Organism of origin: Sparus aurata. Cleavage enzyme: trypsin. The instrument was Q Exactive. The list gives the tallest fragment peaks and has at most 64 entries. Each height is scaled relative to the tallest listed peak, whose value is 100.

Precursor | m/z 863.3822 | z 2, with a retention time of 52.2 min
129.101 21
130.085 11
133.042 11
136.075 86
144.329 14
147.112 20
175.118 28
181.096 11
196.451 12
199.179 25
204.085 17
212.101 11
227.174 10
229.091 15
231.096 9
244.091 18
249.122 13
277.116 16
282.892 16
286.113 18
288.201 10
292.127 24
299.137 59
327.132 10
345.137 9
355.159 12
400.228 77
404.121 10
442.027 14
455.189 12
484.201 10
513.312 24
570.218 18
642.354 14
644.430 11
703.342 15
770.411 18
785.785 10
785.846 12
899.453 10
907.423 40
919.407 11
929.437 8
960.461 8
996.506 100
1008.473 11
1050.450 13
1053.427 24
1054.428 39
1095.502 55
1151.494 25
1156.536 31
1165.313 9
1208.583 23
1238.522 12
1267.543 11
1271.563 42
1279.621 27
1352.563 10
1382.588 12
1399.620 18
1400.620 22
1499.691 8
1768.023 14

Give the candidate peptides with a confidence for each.
YYQDC(cam)PEQELPQR - 99%

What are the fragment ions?
y1 175.118; y3 400.228; y4 513.312; y5 642.354; y6 770.411; y7 899.453; y8 996.506; y9 1156.536; y10 1271.563; y11 1399.620; b2 327.132; b3 455.189; b4 570.218; y11-NH3 1382.588; a2 299.137; QD internal 244.091; YQ internal 292.127; PEQ internal 355.159; QDC(cam) internal 404.121; PEQE internal 484.201; immonium C(cam) 133.042; immonium Y 136.075; y11 13C 1400.620

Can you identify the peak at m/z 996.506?
m/z 996.506 is labelled y8, which refers to the last 8 residues (PEQELPQR), charge 1+.